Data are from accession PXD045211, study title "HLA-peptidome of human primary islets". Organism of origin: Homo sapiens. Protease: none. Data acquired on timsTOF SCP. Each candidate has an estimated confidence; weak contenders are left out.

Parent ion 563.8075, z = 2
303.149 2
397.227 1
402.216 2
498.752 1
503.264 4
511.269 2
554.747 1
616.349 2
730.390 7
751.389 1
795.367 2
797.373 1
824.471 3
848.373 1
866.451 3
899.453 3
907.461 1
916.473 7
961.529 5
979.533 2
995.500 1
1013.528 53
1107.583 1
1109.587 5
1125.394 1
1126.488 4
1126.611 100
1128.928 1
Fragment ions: y2 at 303.149; b3 at 397.227; y3 at 402.216; y8-NH3 2+ at 498.752; y4 at 503.264; b4 at 511.269; y5 at 616.349; y6 at 730.390; b7 at 824.471; y7-NH3 at 899.453; y7 at 916.473; b8 at 961.529; y8 at 1013.528; p at 1126.611
Proposed sequence: LPWNITVHF
Confidence in the match: high
Modifications: none
Molecular formula: C56H79N13O12
Theoretical neutral mass: 1125.5971 Da
Precursor mass error: +3.0 ppm
Intensity explained: 88%
Cleavages seen: 8 of 8
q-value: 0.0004
Protein: Autophagy protein 5 (ATG5, Q9H1Y0)
Observed mass: 1125.600 Da
Order taken from the database: none